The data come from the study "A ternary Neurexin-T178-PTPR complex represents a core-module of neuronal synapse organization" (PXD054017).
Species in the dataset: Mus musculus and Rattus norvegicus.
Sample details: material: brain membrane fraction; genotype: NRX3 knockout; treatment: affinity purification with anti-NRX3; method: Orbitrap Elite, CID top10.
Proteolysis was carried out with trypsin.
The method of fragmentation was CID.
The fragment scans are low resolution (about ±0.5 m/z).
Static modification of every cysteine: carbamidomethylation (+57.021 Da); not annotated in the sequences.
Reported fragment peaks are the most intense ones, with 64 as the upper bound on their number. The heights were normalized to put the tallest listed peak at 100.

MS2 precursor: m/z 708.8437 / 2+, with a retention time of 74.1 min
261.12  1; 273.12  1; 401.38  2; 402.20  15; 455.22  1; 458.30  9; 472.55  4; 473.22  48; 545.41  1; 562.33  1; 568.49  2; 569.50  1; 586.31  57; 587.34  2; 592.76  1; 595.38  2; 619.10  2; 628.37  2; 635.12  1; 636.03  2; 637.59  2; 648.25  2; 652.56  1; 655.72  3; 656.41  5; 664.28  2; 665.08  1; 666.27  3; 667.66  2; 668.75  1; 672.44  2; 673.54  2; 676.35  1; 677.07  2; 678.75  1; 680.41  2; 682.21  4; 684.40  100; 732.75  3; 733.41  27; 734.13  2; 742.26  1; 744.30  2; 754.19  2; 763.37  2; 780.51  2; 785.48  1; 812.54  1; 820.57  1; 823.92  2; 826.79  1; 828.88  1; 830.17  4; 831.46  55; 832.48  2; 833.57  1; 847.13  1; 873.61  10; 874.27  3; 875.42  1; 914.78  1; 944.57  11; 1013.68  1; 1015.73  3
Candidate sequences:
1. (fo)-LMEALFPEGPER (0.90)
Monoisotopic mass: 1415.6755 Da; Share of listed intensity explained: 75%; Backbone bonds with an ion: 6 of 11
Peak identities: 458.30 y4 | 587.34 y5 | 684.40 y6 | 831.46 y7 | 944.57 y8 | 402.20 b3 | 473.22 b4 | 586.31 b5 | 733.41 b6 | 832.48 y7 isotope